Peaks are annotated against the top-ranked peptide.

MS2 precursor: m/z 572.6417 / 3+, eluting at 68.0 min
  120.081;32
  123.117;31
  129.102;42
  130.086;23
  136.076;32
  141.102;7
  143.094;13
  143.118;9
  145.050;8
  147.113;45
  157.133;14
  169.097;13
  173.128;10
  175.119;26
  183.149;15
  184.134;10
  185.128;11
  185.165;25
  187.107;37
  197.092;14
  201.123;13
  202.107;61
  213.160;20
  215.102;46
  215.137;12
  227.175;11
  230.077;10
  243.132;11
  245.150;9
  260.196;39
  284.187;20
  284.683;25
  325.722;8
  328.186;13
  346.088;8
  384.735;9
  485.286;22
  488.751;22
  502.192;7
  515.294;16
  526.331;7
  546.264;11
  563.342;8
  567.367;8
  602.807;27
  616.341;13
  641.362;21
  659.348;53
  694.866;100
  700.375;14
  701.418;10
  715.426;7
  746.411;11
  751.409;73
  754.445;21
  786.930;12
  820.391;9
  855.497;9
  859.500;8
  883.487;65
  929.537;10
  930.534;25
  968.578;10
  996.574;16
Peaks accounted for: 136.076 [imm. Y], 175.119 [y1], 187.107 [a2], 197.092 [b2-H2O], 215.102 [b2], 328.186 [b3], 488.751 [y8++], 546.264 [y9++], 602.807 [y10++], 659.348 [y11++], 694.866 [y12++], 751.409 [y13++], 786.930 [y14++], 820.391 [y7]
Best hit: [Acetyl]-TALALLDRPNEYAAR
P(correct): 0.65
Observed mass: 1714.903 Da

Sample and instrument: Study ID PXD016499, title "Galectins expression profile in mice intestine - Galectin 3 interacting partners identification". Sample organism: Mus musculus. Sample details: strain: C57BL/6; material: jejunum enterocytes. Proteins were proteolysed with trypsin. The spectra were recorded with HCD fragmentation.